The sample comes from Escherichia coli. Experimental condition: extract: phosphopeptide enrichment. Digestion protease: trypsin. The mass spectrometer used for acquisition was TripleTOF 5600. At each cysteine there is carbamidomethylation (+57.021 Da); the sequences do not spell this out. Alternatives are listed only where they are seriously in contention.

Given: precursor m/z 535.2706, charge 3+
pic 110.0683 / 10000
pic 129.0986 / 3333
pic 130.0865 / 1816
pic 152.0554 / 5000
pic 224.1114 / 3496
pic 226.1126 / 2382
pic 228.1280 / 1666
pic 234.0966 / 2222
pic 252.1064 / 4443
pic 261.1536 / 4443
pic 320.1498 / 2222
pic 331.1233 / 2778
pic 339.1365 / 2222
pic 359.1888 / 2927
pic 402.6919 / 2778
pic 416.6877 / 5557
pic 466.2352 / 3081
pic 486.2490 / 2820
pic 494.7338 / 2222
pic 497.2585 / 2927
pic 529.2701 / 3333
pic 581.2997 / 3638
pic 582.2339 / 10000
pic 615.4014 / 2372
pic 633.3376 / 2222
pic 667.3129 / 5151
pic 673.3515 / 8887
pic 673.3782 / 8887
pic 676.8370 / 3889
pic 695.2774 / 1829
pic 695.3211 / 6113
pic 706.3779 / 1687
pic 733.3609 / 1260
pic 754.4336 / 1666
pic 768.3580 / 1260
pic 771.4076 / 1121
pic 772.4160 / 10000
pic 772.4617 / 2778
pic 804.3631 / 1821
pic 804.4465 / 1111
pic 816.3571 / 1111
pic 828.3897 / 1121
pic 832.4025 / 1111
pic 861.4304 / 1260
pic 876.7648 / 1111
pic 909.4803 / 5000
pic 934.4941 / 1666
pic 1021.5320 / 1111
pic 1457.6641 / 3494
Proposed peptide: GGHSGGEIHVGLGNANK (0.99)
Error: +2.3 ppm; Intensity explained: 59%; Bonds covered: 9 of 16; Source protein: Cytosol non-specific dipeptidase (pepD, P15288); Precursor neutral mass: 1602.790 Da; Residues the ladder does not order: G1-H3, G5-E7, L12-A15
Marked peaks: 261.1536 (y2); 673.3515 (y7); 772.4160 (y8); 909.4803 (y9); 633.3376 (y13++); 676.8370 (y14++); 252.1064 (b3); 339.1365 (b4); 582.2339 (b7); 695.3211 (b8); 416.6877 (b9++); 494.7338 (b11++); 1457.6641 (b16); 130.0865 (y1-NH3); 234.0966 (b3-H2O); 224.1114 (a3); 667.3129 (a8); 529.2701 (parent-H2O+++); 331.1233 (internal SGGE); 110.0683 (imm(H))